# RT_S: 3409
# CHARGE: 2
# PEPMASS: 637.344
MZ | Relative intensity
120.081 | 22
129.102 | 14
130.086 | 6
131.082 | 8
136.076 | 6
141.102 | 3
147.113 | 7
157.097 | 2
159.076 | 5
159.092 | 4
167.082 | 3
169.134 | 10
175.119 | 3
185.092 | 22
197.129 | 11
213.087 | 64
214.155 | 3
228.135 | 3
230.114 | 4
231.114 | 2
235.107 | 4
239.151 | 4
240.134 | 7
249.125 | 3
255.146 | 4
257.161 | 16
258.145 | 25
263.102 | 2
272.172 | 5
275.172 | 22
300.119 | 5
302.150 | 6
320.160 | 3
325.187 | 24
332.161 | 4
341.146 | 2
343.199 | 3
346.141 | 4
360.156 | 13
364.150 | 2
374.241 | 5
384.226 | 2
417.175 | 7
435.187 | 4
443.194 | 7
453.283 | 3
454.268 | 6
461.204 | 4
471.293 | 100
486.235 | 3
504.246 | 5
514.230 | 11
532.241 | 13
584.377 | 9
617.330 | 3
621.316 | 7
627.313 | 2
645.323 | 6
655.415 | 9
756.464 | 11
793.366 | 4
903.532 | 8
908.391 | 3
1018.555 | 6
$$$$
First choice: ASPDFTAIPVQK
Confidence: 99%
Next best: none
Modifications: none
Formula: C58H92N14O18
Monoisotopic mass: 1272.6714 Da
Matched intensity: 82%
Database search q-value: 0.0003
Order not shown by the fragments: A1-S2
Assignments: y4 471.293 | internal PD 213.087 | y2-NH3 258.145 | internal PVQ 325.187 | imm. F 120.081 | internal SP 185.092 | y2 275.172 | y2-H2O 257.161 | y1-H2O 129.102 | internal PDFTA 532.241 | internal PDF 360.156 | internal PV 197.129 | y7 756.464 | internal PV-CO 169.134 | y6 655.415 | y5 584.377 | a2 131.082 | y8 903.532 | y1 147.113 | y1-NH3 130.086 | y9 1018.555 | internal PDFTAI 645.323 | internal FTA-H2O 302.150 | y4-NH3 454.268 | b2 159.076 | y3 374.241 | internal SPD 300.119 | internal DFT-H2O 346.141 | internal PDFT 461.204 | internal DF-CO 235.107 | internal DFTA 435.187 | internal FTA 320.160 | y4-H2O 453.283 | internal FT 249.125 | internal SP-H2O 167.082 | a3 228.135 | internal SP-CO 157.097 | internal FT-H2O 231.114 | internal DFT 364.150 | internal DF 263.102

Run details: The sample was digested using trypsin. Instrument: Q Exactive (fragmentation by HCD).